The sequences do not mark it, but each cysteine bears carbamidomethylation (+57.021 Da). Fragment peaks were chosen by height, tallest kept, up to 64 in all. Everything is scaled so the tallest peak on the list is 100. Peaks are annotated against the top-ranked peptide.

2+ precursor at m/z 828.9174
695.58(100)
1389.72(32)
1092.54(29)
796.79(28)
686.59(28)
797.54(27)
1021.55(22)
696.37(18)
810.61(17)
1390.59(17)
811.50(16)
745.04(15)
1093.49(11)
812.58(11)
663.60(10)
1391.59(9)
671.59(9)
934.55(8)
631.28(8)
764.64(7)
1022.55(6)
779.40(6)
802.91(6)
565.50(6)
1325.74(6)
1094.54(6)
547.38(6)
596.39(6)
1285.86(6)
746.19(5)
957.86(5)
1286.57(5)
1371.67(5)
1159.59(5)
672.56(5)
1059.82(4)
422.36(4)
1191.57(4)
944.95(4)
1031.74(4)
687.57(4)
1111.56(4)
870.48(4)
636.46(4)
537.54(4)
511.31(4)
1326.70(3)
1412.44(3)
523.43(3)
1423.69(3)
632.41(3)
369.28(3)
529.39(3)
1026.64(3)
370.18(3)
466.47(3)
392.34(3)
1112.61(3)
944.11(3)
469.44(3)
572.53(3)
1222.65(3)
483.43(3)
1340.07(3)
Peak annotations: 631.28 y(5) | 934.55 y(8) | 1021.55 y(9) | 511.31 y(9)(2+) | 1092.54 y(10) | 1191.57 y(11) | 596.39 y(11)(2+) | 1389.72 y(13) | 695.58 y(13)(2+) | 745.04 y(14)(2+) | 565.50 b(6) | 636.46 b(7) | 810.61 b(9) | 1026.64 b(11) | 1286.57 b(13) | 1423.69 b(14) | 1371.67 y(13)-H2O | 686.59 y(13)-H2O(2+) | 547.38 b(6)-H2O | 632.41 y(5)+i | 1022.55 y(9)+i | 1093.49 y(10)+i | 1390.59 y(13)+i
Assignment: PAVPTVASSTDM(ox)LHSK
Assignment confidence: almost certain, 99%
Other candidates: none
Modified residues: oxidation on M12
Monoisotopic mass: 1655.8189 Da
Error: +0.8 ppm
Intensity explained: 56%
Bonds covered: 10 of 15
Source protein: Cytoskeleton-associated protein 5 (CKAP5, Q14008)
Taxon: Homo sapiens
Observed mass: 1655.820 Da
Order taken from the database: P1-A2, P4-T5, T10-D11, M12-L13, S15-K16

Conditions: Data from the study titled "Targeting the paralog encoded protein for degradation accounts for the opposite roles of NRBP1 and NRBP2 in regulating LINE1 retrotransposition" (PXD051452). The sample is from Homo sapiens. The study asks how the paralogous pseudokinases NRBP1 and NRBP2 regulate LINE1 retrotransposition. Endogenous NRBP1/2 was immunoprecipitated from MCF-7 cells with an antibody recognising both proteins and compared with a normal rabbit IgG control, in three replicates, to define the interactome. The sample: strain: MCF-7; material: cells; extract: immunoprecipitate, in-gel trypsin digest. The digestion used trypsin. Low-resolution MS/MS; allow 0.5 m/z on fragment masses.